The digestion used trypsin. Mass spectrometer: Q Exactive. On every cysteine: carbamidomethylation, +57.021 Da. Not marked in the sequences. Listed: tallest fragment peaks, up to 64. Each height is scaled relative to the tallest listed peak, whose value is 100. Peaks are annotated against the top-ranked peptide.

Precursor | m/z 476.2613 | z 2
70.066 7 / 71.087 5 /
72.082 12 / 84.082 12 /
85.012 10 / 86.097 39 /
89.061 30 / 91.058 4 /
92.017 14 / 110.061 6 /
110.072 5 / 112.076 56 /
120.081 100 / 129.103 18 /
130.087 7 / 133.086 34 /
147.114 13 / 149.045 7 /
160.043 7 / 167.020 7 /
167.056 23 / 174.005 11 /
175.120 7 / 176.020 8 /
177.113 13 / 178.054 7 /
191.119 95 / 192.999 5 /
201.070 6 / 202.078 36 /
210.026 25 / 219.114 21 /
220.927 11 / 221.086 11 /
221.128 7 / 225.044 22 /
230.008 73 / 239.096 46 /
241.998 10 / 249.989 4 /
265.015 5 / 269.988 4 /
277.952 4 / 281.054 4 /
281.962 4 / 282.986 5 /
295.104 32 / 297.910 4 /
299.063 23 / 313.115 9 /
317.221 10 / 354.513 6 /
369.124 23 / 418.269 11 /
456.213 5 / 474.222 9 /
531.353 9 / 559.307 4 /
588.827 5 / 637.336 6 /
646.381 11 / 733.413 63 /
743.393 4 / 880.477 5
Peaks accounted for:
147.114 → y1
317.221 → y3
418.269 → y4
531.353 → y5
646.381 → y6
733.413 → y7
880.477 → y8
219.114 → b2
129.103 → y1-H2O
130.087 → y1-NH3
191.119 → a2
84.082 → Imm-K-NH3
86.097 → Imm-L/I
120.081 → Imm-F
Ranking: {"AFSDITGIK": "90%", "AFSDLTGLK": "10%"}
Mass alone cannot separate the I and L versions.
Modified residues: none | Chemical formula: C43H70N10O14 | Calculated mass: 950.5073 Da | Error: +0.8 ppm | Share of listed intensity explained: 38% | Bond coverage: 7 of 8